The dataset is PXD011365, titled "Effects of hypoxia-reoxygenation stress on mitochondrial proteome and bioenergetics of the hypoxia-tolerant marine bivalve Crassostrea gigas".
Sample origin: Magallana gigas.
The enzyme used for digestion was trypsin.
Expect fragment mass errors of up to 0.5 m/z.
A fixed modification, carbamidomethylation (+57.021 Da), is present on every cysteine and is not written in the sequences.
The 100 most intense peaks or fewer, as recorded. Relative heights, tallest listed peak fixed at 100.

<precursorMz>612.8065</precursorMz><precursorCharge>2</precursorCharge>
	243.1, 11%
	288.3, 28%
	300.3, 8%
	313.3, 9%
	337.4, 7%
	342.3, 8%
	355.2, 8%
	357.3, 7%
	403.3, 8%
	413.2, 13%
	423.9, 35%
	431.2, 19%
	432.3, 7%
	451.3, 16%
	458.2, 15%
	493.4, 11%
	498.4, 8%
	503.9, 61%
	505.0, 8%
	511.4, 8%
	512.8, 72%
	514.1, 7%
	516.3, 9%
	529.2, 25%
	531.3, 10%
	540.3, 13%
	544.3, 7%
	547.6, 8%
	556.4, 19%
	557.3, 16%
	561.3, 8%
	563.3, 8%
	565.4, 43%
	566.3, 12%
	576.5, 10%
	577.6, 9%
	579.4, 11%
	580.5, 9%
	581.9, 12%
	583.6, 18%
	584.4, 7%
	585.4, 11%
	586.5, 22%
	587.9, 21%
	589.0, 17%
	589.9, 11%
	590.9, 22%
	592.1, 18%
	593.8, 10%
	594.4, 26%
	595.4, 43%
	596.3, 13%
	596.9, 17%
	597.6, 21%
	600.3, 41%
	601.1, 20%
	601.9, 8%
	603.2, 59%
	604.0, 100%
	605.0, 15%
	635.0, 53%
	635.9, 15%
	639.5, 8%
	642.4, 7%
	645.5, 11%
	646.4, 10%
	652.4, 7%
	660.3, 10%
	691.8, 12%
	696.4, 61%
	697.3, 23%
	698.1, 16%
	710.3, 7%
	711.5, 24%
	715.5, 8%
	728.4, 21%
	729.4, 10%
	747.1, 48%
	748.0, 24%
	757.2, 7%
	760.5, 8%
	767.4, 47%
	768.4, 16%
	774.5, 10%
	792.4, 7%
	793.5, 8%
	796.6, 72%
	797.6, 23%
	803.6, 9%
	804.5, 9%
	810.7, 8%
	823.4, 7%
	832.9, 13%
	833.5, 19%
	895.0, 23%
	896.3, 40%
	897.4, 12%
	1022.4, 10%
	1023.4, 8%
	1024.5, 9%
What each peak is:
y2: 288.3
y3: 451.3
b4: 458.2
y8(2+): 512.8
b5: 529.2
y9(2+): 556.4
y4: 565.4
y4 iso1: 566.3
parent-H2O(2+): 604.0
b6-H2O: 642.4
b6: 660.3
y5: 696.4
y5 iso1: 697.3
y6: 767.4
y6 iso1: 768.4
y7: 896.3
y7 iso1: 897.4
y8: 1024.5
Rank 1: LSQEAMNYLR (confident, 99%)
Modified residues: none; Chemical formula: C52H85N15O17S; Intensity explained: 30%; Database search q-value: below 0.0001; Neutral mass: 1223.598 Da; Residues whose order the peaks leave open: L9-R10